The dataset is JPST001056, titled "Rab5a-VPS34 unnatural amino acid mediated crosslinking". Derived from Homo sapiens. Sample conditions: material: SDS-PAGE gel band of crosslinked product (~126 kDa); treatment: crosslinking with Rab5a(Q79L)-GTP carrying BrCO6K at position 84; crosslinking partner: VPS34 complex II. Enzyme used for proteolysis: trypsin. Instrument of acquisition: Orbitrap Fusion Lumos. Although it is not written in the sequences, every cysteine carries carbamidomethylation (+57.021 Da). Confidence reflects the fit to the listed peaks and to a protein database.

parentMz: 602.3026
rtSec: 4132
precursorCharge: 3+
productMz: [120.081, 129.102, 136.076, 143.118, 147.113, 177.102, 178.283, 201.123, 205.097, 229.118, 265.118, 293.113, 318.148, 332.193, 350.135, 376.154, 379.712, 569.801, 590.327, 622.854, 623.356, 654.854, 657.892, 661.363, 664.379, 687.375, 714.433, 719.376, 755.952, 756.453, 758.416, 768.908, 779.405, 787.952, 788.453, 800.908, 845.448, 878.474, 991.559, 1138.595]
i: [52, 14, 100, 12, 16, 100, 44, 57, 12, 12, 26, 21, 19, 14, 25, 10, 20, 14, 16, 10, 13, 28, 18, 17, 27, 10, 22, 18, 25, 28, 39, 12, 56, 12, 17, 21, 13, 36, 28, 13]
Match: GFYEGIM(ox)LVDGFKGQK, 0.99
Modifications: oxidation on M7
Molecular formula: C83H125N19O24S
Calculated mass: 1803.8866 Da
Error: -0.3 ppm
Cleavages seen: 10 of 15
Species: Homo sapiens
Neutral mass: 1803.886 Da
Stretches of unproven order: G1-F2, G5-I6, G11-K13, G14-Q15
Annotated peaks:
120.081 immonium F
129.102 y1-18
136.076 immonium Y
147.113 y1
177.102 a2
205.097 b2
265.118 YE-28 internal
293.113 YE internal
318.148 GIM(ox) internal
332.193 y3
350.135 YEG internal
569.801 y10^2
590.327 y5-17
622.854 y12-64^2
623.356 y12-64^2 isotope
654.854 y12^2
664.379 y6
687.375 y13-64^2
719.376 y13^2
768.908 y14-64^2
779.405 y7
800.908 y14^2
878.474 y8
991.559 y9
1138.595 y10